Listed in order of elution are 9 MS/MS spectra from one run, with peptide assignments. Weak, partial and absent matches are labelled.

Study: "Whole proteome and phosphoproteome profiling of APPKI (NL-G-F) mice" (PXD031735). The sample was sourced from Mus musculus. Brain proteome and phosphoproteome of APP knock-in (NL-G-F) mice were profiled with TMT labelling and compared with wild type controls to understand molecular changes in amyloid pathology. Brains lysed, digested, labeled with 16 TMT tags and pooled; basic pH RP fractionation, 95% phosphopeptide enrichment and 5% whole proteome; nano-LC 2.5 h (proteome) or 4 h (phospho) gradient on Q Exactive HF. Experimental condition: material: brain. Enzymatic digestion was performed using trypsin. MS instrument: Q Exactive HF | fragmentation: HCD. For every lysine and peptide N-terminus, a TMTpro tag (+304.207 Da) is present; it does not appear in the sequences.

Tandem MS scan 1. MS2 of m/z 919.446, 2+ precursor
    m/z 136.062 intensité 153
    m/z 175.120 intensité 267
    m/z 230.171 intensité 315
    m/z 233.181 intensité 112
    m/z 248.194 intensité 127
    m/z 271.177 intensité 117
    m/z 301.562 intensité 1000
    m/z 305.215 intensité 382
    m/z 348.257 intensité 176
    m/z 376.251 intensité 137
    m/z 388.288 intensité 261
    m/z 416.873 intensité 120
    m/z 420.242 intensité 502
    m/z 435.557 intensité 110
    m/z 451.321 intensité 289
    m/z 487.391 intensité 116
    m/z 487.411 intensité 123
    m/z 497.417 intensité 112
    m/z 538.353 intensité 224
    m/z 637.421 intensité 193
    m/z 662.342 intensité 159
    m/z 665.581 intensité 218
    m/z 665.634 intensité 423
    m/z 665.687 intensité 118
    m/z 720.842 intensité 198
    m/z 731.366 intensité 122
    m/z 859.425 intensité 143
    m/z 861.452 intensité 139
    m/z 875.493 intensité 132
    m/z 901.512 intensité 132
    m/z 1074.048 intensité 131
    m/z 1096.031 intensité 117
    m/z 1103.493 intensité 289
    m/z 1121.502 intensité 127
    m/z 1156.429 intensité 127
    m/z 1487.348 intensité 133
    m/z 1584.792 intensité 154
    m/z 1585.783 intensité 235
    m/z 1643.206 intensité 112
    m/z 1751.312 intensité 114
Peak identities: {"y1": 451.321, "y2": 538.353, "y3": 637.421, "b1": 420.242, "b4": 662.342, "b5-H3PO4": 731.366, "b6-H3PO4": 859.425, "b8-H3PO4": 1103.493, "intact tag": 305.215}
Leading candidate: DQGGS[+79.9663]QEDVSK (firm, 99%)
PTMs: phosphorylation on S5
Calculated monoisotopic mass: 1836.8752 Da
Backbone bonds with an ion: 5 of 10
Observed mass: 1836.877 Da

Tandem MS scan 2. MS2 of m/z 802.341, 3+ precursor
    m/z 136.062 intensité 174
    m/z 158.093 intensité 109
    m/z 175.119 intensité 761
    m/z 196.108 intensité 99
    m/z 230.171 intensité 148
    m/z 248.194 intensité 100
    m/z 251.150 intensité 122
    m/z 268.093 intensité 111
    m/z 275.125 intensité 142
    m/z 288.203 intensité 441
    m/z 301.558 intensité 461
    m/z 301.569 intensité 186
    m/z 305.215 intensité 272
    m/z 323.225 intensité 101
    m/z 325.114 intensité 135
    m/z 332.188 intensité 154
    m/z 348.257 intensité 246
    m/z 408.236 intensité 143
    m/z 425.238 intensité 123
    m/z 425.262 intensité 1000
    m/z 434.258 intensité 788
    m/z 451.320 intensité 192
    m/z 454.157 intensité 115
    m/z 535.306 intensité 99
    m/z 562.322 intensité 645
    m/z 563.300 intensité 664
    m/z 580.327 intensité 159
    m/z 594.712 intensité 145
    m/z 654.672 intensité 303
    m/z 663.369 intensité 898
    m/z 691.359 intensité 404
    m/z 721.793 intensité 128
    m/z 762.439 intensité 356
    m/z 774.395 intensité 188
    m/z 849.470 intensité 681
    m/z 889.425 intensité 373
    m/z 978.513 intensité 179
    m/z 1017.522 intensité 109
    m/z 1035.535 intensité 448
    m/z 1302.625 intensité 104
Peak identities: {"y1": 175.119, "y2": 288.203, "y3": 425.262, "y4": 562.322, "y5": 663.369, "y5^2": 332.188, "y6": 762.439, "y7": 849.470, "y7^2": 425.238, "y8": 978.513, "y9": 1035.535, "b1": 434.258, "b2": 563.300, "b3": 691.359, "y1-NH3": 158.093, "y3-NH3": 408.236, "y9-H2O": 1017.522, "b4-H3PO4": 774.395, "b5-H3PO4": 889.425, "a2": 535.306, "HI internal": 251.150, "HH internal": 275.125, "intact tag": 305.215}
Leading candidate: EEQT[+79.9663]DTS[+79.9663]DGESVTHHIR (tentative, 50%); alternatively EEQTDT[+79.9663]S[+79.9663]DGESVTHHIR (speculative, 25%); alternatively EEQT[+79.9663]DT[+79.9663]SDGESVTHHIR (speculative, 25%)
Observed mass: 2404.001 Da

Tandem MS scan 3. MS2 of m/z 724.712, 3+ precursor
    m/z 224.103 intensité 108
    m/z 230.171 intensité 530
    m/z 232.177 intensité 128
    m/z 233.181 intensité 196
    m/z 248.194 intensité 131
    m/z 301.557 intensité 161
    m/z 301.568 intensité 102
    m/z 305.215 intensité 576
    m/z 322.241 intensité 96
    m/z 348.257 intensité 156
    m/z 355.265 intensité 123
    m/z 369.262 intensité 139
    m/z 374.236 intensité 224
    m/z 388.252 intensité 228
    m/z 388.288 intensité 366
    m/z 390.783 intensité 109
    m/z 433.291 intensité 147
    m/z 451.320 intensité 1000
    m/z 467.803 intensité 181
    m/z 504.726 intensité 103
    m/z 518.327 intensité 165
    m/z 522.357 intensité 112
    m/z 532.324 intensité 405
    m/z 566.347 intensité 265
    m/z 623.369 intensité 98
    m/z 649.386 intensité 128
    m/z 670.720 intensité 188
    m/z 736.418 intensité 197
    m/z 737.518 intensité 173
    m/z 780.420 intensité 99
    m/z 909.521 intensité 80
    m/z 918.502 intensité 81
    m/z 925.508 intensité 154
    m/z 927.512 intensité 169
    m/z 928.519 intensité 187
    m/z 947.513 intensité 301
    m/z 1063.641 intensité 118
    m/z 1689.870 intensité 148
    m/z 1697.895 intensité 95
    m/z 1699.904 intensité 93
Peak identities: {"y1": 451.320, "y2": 566.347, "b1": 737.518, "b1^2": 369.262, "b2^2": 433.291, "y3-CH4SO": 649.386, "y4-CH4SO": 736.418, "y6-CH4SO": 947.513, "b3-H3PO4^2": 467.803, "b4-H3PO4": 1063.641, "b4-H3PO4^2": 532.324, "intact tag": 305.215}
Leading candidate: KQS[+79.9663]EPNSM[+15.9949]DK (firm, 99%)
PTMs: phosphorylation on S3 and oxidation on M8
Calculated monoisotopic mass: 2171.1115 Da
Backbone bonds with an ion: 4 of 9
Observed mass: 2171.114 Da

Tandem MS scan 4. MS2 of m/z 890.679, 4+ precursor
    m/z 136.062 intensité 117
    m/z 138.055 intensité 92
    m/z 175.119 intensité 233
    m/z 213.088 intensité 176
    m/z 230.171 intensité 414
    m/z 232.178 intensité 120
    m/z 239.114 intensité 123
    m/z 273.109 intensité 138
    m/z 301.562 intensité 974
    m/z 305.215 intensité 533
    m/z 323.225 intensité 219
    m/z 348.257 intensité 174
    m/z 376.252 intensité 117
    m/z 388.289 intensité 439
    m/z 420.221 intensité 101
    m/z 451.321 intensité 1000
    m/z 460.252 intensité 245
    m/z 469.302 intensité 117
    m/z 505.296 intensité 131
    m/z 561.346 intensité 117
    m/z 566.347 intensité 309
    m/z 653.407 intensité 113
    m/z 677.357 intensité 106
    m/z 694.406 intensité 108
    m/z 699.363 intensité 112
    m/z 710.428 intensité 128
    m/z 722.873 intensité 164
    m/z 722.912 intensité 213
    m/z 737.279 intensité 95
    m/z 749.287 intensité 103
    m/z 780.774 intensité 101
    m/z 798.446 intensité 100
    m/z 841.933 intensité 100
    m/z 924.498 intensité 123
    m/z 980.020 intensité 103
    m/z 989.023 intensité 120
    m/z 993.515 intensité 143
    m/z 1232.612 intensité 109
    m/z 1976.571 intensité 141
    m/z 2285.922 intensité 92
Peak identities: {"y1": 451.321, "y2": 566.347, "y3": 694.406, "y5": 924.498, "b1": 376.252, "b2": 505.296, "b3^2": 469.302, "b5^2": 561.346, "b7^2": 653.407, "b8^2": 710.428, "y6-H3PO4": 993.515, "b13-H3PO4^2": 989.023, "a1": 348.257, "intact tag": 305.215}
Leading candidate: AEKPSALNS[+79.9663]EEETHEQS[+79.9663]TEQDK (tentative, 50%); alternatively AEKPSALNSEEET[+79.9663]HEQS[+79.9663]TEQDK (speculative, 30%)
Observed mass: 3558.687 Da

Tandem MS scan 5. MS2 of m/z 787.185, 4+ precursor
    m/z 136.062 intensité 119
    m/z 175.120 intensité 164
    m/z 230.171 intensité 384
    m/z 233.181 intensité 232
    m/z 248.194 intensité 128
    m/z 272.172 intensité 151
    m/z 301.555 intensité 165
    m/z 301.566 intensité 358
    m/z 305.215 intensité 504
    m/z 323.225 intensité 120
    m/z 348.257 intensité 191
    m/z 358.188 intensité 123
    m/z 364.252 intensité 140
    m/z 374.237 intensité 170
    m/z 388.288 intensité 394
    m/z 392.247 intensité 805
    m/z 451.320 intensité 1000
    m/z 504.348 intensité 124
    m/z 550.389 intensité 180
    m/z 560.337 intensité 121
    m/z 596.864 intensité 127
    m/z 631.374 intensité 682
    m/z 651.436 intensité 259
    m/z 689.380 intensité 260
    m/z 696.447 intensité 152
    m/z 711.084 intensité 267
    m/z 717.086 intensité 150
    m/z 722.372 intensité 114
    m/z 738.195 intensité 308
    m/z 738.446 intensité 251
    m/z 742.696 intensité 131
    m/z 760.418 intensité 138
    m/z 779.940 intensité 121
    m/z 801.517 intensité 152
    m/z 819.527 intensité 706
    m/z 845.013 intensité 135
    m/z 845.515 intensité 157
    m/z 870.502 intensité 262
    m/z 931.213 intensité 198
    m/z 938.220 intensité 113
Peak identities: {"y1": 451.320, "y2": 550.389, "y3": 651.436, "y5": 819.527, "b1": 392.247, "b3": 560.337, "b4": 689.380, "b5": 760.418, "b6^2": 596.864, "y5-H2O": 801.517, "y8-H3PO4^2": 696.447, "y11-H3PO4^2": 845.013, "b7-H3PO4^2": 631.374, "b10-H3PO4^2": 779.940, "a1": 364.252, "AK internal": 504.348, "intact tag": 305.215, "y11-H3PO4^2 iso1": 845.515}
Leading candidate: SPAEAKS[+79.9663]PAEAKS[+79.9663]PATVK (firm, 99%)
PTMs: phosphorylation on S7 and phosphorylation on S13
Calculated monoisotopic mass: 3144.6979 Da
Backbone bonds with an ion: 9 of 17
Observed mass: 3144.711 Da

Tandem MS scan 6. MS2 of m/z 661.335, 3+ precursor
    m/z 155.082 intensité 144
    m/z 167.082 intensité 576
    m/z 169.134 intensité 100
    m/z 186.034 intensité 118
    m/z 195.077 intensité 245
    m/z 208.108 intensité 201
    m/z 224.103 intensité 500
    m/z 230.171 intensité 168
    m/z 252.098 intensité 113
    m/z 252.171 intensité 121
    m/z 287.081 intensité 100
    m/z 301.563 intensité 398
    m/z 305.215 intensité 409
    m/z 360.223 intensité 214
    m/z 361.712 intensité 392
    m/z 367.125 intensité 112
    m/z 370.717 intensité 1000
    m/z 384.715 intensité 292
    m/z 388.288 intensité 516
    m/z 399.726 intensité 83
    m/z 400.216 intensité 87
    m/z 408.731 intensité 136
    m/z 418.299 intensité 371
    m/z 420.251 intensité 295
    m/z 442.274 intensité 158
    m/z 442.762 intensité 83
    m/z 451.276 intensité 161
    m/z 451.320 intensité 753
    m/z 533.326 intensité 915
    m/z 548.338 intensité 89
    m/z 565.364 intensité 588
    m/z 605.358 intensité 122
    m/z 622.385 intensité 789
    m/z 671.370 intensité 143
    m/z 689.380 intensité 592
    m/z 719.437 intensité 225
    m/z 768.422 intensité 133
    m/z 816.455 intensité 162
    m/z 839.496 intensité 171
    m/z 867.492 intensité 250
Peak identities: {"y1": 451.320, "y2": 565.364, "y3": 622.385, "y4": 719.437, "y4^2": 360.223, "b1": 418.299, "b2": 533.326, "y2-NH3": 548.338, "y3-NH3": 605.358, "y6-H3PO4^2": 451.276, "b4-H3PO4": 689.380, "PG internal": 155.082, "intact tag": 305.215}
Leading candidate: LDSS[+79.9663]PVLS[+79.9663]PGNK (good, 90%); alternatively LDS[+79.9663]SPVLS[+79.9663]PGNK (speculative, 10%)
PTMs: phosphorylation on S4 and phosphorylation on S8
Calculated monoisotopic mass: 1980.9820 Da
Backbone bonds with an ion: 6 of 11
Observed mass: 1980.983 Da

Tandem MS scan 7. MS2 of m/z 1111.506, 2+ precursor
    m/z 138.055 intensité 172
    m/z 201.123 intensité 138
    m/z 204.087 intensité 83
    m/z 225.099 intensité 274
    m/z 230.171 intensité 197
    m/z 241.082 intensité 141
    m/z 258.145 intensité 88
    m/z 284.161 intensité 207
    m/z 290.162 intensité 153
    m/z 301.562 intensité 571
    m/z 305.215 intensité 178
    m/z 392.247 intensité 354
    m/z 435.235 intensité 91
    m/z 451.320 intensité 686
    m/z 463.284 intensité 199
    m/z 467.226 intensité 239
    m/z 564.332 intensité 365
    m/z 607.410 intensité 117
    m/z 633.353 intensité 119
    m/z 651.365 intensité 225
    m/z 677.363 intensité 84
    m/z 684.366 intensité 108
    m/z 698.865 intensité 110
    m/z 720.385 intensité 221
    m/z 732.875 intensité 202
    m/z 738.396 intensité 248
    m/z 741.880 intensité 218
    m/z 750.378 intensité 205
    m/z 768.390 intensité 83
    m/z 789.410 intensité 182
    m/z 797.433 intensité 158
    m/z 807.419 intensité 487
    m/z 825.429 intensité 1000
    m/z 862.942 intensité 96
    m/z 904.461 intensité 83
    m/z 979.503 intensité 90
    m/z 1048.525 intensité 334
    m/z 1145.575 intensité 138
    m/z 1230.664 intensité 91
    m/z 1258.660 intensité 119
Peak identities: {"b1": 392.247, "b2": 463.284, "b3": 564.332, "b4": 651.365, "b5": 738.396, "b6": 825.429, "b8": 979.503, "y2-H3PO4": 201.123, "y7-H3PO4": 768.390, "b4-H2O": 633.353, "b5-H2O": 720.385, "b6-H2O": 807.419, "b9-H3PO4": 1048.525, "b10-H3PO4": 1145.575, "b11-H3PO4": 1258.660, "b13-H3PO4^2": 741.880, "b15-H3PO4^2": 862.942, "a6": 797.433, "HS internal": 225.099, "PIHS internal": 435.235, "HSLE internal": 467.226, "PIHSLE internal": 677.363, "intact tag": 305.215}
Leading candidate: SATSSSPGS[+79.9663]PIHSLETS[+79.9663]L (fair, 75%); alternatively SATSSSPGS[+79.9663]PIHSLET[+79.9663]SL (speculative, 25%)
Observed mass: 2220.997 Da

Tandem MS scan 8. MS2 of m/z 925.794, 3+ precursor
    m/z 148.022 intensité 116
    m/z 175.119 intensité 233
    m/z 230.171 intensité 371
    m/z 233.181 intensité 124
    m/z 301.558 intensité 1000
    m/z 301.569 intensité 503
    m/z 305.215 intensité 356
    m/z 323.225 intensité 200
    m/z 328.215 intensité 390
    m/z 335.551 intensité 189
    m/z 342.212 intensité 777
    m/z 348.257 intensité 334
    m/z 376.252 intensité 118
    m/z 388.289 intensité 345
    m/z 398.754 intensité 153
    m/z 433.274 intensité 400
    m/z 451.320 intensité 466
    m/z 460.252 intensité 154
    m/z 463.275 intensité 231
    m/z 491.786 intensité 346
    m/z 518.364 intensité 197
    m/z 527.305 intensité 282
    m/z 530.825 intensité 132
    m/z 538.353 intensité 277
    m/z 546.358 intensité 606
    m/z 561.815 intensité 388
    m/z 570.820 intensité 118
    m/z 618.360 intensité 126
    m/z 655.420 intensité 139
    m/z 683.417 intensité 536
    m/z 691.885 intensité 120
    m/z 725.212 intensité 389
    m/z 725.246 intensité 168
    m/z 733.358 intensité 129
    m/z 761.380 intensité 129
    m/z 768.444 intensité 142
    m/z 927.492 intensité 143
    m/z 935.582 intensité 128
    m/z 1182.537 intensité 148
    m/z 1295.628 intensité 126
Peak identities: {"y1": 451.320, "y2": 538.353, "y4": 768.444, "b1": 433.274, "b2": 546.358, "b3": 683.417, "b3^2": 342.212, "b4^2": 398.754, "b5^2": 463.275, "b6^2": 491.786, "b7^2": 527.305, "b8^2": 570.820, "b10^2": 691.885, "y8-H3PO4": 1182.537, "y9-H3PO4": 1295.628, "b8-H2O^2": 561.815, "b9-H2O^2": 618.360, "a2": 518.364, "a3": 655.420, "intact tag": 305.215}
Leading candidate: QLHIEGASLELS[+79.9663]DDDTESK (good, 90%); alternatively QLHIEGASLELSDDDT[+79.9663]ESK (speculative, 10%)
PTMs: phosphorylation on S12
Calculated monoisotopic mass: 2774.3508 Da
Backbone bonds with an ion: 12 of 18
Observed mass: 2774.360 Da

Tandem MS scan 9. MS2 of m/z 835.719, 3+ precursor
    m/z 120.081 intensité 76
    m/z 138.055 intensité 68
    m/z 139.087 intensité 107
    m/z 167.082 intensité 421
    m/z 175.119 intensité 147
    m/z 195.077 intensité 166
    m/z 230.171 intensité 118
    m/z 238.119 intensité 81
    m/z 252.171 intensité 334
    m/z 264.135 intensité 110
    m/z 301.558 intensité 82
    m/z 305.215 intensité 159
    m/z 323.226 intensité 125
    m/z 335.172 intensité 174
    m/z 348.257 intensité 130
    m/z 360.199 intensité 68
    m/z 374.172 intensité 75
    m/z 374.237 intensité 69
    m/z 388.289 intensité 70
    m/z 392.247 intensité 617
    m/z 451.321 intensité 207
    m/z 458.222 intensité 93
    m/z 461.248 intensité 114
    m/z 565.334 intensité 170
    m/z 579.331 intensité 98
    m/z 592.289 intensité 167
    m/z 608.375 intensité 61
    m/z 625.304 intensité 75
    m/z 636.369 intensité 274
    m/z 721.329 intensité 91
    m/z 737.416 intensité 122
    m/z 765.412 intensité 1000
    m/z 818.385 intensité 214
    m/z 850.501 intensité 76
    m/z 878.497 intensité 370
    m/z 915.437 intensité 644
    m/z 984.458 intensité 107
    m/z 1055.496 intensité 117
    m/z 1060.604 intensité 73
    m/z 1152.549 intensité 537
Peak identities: {"y1": 175.119, "y3": 360.199, "y4": 461.248, "y5": 592.289, "y6": 721.329, "y7": 818.385, "y8": 915.437, "y8^2": 458.222, "b1": 392.247, "b3": 636.369, "b4": 765.412, "b5": 878.497, "y9-H3PO4": 984.458, "y10-H3PO4": 1055.496, "y11-H3PO4": 1152.549, "y12-H3PO4^2": 625.304, "b7-H3PO4": 1060.604, "a3": 608.375, "a4": 737.416, "a5": 850.501, "PFE internal": 374.172, "Imm-F": 120.081, "intact tag": 305.215}
Leading candidate: SPFEIIS[+79.9663]PPAS[+79.9663]PPEMTGQR (firm, 99%)
PTMs: phosphorylation on S7 and phosphorylation on S11
Calculated monoisotopic mass: 2504.1384 Da
Backbone bonds with an ion: 11 of 18
Observed mass: 2504.135 Da